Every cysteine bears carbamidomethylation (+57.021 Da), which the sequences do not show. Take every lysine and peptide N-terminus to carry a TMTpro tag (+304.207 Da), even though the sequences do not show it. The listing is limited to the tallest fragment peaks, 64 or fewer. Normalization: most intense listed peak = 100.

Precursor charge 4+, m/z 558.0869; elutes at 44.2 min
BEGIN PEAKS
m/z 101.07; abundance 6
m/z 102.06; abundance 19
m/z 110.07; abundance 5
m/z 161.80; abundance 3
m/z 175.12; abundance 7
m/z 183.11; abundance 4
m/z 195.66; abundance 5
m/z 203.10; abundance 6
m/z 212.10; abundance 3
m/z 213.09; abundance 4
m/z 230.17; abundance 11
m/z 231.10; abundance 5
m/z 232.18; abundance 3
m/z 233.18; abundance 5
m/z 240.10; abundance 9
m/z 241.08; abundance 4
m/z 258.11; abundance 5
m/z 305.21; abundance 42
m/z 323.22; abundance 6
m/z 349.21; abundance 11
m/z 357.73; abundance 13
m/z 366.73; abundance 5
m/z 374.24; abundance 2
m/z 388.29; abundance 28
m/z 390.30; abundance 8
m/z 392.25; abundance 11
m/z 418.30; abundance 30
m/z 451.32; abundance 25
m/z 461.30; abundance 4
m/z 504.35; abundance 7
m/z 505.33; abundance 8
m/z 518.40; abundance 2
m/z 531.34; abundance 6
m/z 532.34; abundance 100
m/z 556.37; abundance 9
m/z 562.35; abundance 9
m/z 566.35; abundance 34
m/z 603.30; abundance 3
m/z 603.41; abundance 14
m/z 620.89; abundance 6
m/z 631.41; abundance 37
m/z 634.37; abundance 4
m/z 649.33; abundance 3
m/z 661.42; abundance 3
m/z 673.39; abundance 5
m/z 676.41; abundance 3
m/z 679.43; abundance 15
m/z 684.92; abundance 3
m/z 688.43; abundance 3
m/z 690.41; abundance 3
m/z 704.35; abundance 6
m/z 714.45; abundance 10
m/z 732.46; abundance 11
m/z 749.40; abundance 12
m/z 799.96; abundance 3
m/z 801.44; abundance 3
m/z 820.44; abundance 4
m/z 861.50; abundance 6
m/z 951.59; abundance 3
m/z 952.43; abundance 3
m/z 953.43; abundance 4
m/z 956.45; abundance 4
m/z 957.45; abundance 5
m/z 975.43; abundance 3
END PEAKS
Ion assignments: 451.32 -> y1, 566.35 -> y2, 679.43 -> y3, 556.37 -> y4^2, 620.89 -> y5^2, 684.92 -> y6^2, 799.96 -> y8^2, 418.30 -> b1, 532.34 -> b2, 631.41 -> b3, 732.46 -> b4, 861.50 -> b5, 661.42 -> y3-18, 676.41 -> y6-17^2, 714.45 -> b4-18, 390.30 -> a1, 504.35 -> a2, 603.41 -> a3, 203.10 -> internal-TE-28, 213.09 -> internal-TE-18, 231.10 -> internal-TE, 240.10 -> internal-EQ-18, 258.11 -> internal-EQ, 562.35 -> internal-EK, 690.41 -> internal-QEK, 101.07 -> immonium Q, 102.06 -> immonium E, 305.21 -> cleaved tag
Proposed sequence: LNVTEQEKIDK
Assignment confidence: 0.99
Elemental formula: C80[13C]21H172N18[15N]6O30
Calculated monoisotopic mass: 2228.3198 Da
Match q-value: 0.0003
From protein: Alpha-enolase (ENO1, P06733)
Taxon: Homo sapiens
Measured neutral mass: 2228.318 Da
Residues the ladder does not order: none

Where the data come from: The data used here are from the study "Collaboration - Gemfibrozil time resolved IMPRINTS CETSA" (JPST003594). The material is from Homo sapiens. Sample details: strain: PC3; fraction: 12. The sample was digested using trypsin. Run on Q Exactive, fragmented with HCD.